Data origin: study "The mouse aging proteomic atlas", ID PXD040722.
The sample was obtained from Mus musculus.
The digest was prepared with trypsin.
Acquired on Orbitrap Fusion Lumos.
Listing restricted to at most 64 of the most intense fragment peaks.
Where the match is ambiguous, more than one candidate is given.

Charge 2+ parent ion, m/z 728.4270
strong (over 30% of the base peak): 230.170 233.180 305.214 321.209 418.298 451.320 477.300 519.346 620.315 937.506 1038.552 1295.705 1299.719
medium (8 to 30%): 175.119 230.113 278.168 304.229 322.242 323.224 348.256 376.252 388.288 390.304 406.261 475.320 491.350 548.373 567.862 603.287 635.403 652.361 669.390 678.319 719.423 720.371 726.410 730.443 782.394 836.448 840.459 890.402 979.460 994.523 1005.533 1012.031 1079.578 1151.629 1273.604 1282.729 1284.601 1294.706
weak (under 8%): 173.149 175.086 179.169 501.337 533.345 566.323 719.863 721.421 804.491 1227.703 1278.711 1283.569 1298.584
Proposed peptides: {"[TMTpro]-LTPNGW[Dioxidation]K[TMTpro]": 0.90}
PTMs: a TMTpro tag on the N-terminus, dioxidation on W6 and a TMTpro tag on K7; Elemental formula: C54[13C]14H108N12[15N]4O18; Protein match: 2,4-dienoyl-CoA reductase [(3E)-enoyl-CoA-producing], mitochondrial (Decr1, Q9CQ62); Position in protein: 156-162; Neutral mass: 1454.839 Da
Ions assigned: 305.214 whole tag, 390.304 a1+, 418.298 b1+, 451.320 y1+, 491.350 a2+, 501.337 b2-H2O+, 519.346 b2+, 652.361 y2-NH3+, 669.390 y2+, 719.423 parent-H2O++, 726.410 y3+, 730.443 b4+, 840.459 y4+, 937.506 y5+, 1005.533 b6+, 1038.552 y6+